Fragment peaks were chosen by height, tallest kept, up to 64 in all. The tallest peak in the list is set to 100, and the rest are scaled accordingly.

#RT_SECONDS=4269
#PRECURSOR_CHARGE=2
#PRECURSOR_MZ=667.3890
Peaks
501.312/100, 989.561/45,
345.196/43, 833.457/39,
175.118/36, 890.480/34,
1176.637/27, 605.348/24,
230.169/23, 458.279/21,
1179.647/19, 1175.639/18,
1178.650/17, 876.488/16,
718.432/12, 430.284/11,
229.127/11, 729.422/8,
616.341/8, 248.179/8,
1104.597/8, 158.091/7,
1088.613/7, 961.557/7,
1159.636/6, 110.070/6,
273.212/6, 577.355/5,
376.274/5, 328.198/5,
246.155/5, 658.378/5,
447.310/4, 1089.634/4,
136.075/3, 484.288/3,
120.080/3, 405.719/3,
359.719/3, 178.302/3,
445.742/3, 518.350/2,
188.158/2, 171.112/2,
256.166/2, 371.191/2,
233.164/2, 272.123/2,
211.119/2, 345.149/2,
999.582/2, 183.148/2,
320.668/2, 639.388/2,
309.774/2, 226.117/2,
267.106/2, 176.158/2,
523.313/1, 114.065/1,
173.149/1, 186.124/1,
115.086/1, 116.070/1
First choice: (tmt)-DIFIDGVVAR [firm, 99%]
Elemental formula: C58[13C]4H101N14[15N]O17
Theoretical neutral mass: 1332.7604 Da
Matched intensity: 66%
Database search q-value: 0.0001
Measured neutral mass: 1332.763 Da
Residues the ladder does not order: none
Fragment matches: 175.118 y1, 246.155 y2, 501.312 y5, 616.341 y6, 729.422 y7, 876.488 y8, 345.196 b1, 458.279 b2, 605.348 b3, 718.432 b4, 833.457 b5, 890.480 b6, 1088.613 b8, 158.091 y1-NH3, 229.127 y2-NH3, 328.198 y3-NH3, 484.288 y5-NH3, 430.284 a2, 577.355 a3, 658.378 precursor-H2O^2, 171.112 int(VA), 256.166 int(GVV), 272.123 int(DGV), 371.191 int(DGVV), 120.080 Imm-F, 230.169 intact tag

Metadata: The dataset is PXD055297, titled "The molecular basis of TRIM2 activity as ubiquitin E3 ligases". Organisms in this study: Homo sapiens and Mus musculus. The sample: method: TMT isobaric labelling, high pH reversed-phase fractionation, nanoLC-MS/MS DDA; fraction: fraction 11. Proteolysis was carried out with trypsin. Ions fragmented via HCD.